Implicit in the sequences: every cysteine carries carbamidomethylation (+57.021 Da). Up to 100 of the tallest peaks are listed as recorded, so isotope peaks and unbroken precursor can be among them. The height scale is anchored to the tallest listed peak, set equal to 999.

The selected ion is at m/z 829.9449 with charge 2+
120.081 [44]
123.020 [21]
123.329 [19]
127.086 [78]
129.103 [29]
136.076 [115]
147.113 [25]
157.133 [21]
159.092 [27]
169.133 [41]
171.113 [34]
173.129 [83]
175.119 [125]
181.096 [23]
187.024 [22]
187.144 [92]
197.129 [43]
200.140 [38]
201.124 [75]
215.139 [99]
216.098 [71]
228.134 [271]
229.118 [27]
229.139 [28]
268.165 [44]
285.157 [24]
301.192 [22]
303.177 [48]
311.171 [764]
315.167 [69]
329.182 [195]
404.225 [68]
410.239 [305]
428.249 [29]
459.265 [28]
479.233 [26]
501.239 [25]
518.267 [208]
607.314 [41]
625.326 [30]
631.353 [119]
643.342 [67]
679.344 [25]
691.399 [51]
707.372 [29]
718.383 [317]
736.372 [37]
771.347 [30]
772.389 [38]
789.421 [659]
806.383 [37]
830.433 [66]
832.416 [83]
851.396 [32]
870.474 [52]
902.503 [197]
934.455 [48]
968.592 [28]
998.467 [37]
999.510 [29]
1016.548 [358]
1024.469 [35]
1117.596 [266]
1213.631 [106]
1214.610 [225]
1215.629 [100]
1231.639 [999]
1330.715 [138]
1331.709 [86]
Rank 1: [Carbamyl]-ALTVNTNIASLNTQR
Estimated confidence: 85%
Runners-up: other [15%]
Modifications: carbamylation on the N-terminus
Formula: C68H119N23O25
Share of listed intensity explained: 83%
Neutral mass: 1657.875 Da
Order not fixed by the main ion series: A1-L2
Peak labels: 175.119 is y1 | 303.177 is y2 | 404.225 is y3 | 518.267 is y4 | 631.353 is y5 | 718.383 is y6 | 789.421 is y7 | 902.503 is y8 | 1016.548 is y9 | 1117.596 is y10 | 1231.639 is y11 | 1330.715 is y12 | 228.134 is b2 | 329.182 is b3 | 428.249 is b4 | 643.342 is b6 | 870.474 is b8 | 501.239 is y4-NH3 | 772.389 is y7-NH3 | 1213.631 is y11-H2O | 1214.610 is y11-NH3 | 607.314 is y11-H2O++ | 707.372 is y13-H2O++ | 311.171 is b3-H2O | 410.239 is b4-H2O | 625.326 is b6-H2O | 200.140 is a2 | 173.129 is int. TV-CO | 187.144 is int. LT-CO | 197.129 is int. LT-H2O | 201.124 is int. TV | 215.139 is int. LT | 216.098 is int. NT | 315.167 is int. TVN | 229.139 is b2 iso1 | 1331.709 is y12 iso1

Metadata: Material from Pseudomonas aeruginosa BWHPSA046 was analysed. Digest: trypsin. Spectra from Q Exactive Plus. Note that fragments of known charge are reported as if singly charged.